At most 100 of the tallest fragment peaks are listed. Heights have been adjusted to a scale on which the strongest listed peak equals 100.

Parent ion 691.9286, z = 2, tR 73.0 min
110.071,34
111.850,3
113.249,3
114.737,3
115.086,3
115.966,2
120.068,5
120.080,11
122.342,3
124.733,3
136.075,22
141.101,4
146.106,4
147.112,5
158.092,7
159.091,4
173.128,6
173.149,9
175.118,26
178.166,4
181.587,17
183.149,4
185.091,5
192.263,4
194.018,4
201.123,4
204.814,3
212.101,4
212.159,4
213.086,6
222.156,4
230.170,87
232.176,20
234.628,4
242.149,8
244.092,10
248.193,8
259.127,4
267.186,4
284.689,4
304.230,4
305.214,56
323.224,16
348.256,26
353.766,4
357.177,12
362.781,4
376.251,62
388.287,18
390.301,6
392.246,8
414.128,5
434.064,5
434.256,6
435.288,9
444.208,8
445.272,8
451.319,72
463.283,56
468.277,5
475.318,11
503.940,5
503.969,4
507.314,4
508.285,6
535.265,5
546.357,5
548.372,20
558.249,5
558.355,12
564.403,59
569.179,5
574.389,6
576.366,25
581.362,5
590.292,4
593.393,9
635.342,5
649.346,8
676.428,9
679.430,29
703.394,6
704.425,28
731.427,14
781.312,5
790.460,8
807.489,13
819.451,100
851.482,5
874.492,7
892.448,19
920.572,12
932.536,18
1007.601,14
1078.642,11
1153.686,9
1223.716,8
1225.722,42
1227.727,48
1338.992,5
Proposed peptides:
1. [+304.2071]-ASLQDLK[+304.2071]: firm, 99%
Elemental formula: C49[13C]14H109N11[15N]4O18
Precursor mass error: +0.0 ppm
Share of listed intensity explained: 50%
Bonds covered: 6 of 6
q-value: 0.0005
Order not shown by the fragments: none
Interpreted peaks:
- SL-CO internal, 173.128
- SL internal, 201.123
- LQ internal, 242.149
- QD internal, 244.092
- intact tag, 305.214
- a(1), 348.256
- LQD internal, 357.177
- b(1), 376.251
- a(2), 435.288
- SLQD internal, 444.208
- b(2)-H2O, 445.272
- y(1), 451.319
- b(2), 463.283
- a(3), 548.372
- b(3)-H2O, 558.355
- y(2), 564.403
- b(3), 576.366
- a(4), 676.428
- y(3), 679.430
- b(4), 704.425
- y(4)-NH3, 790.460
- y(4), 807.489
- b(5), 819.451
- y(5), 920.572
- b(6), 932.536
- y(6), 1007.601

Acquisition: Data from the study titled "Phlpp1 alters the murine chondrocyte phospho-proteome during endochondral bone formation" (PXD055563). The sample under study is from Mus musculus. Recorded for this sample: material: chondrocytes; extract: total protein (unenriched); fraction: 09. Proteins were digested with trypsin. Spectrometer: Orbitrap Fusion Lumos.